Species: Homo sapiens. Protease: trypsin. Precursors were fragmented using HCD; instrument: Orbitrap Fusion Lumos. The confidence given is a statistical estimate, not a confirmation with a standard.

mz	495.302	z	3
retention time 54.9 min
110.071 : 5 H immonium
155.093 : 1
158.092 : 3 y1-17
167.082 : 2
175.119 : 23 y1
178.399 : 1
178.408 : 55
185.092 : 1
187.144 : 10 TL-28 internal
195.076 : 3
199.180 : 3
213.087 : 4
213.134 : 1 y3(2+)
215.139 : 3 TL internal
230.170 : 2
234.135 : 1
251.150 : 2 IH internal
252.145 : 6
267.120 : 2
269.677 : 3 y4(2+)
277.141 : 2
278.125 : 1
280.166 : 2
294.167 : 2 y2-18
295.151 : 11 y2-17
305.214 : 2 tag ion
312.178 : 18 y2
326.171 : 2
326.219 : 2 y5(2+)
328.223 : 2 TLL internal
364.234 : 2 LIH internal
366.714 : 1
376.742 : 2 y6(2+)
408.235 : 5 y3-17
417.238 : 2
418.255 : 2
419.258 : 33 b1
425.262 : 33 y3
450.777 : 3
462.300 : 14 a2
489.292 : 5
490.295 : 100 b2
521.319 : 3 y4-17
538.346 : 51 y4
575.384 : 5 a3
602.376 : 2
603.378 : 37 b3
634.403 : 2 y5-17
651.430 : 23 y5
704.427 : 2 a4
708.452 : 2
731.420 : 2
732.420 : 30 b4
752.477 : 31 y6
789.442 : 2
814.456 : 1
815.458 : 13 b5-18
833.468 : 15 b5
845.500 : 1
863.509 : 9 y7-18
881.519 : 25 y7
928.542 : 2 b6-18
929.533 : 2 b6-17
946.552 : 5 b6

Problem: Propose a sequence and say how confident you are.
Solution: [TMTpro]-NALETLLIHR
Confidence: 99%
Lower-ranked matches: -

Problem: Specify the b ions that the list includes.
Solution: b1, b2, b3, b4, b5 and b6.

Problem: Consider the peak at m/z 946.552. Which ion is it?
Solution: Ion: b6. m/z: 946.552. Corresponds to the first 6 residues (NALETL), charge 1+.

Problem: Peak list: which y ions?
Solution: y1, y2, y3, y4, y5, y6 and y7.

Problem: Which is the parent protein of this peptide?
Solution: Delta-1-pyrroline-5-carboxylate synthase (ALDH18A1, P54886), residues 613 to 622.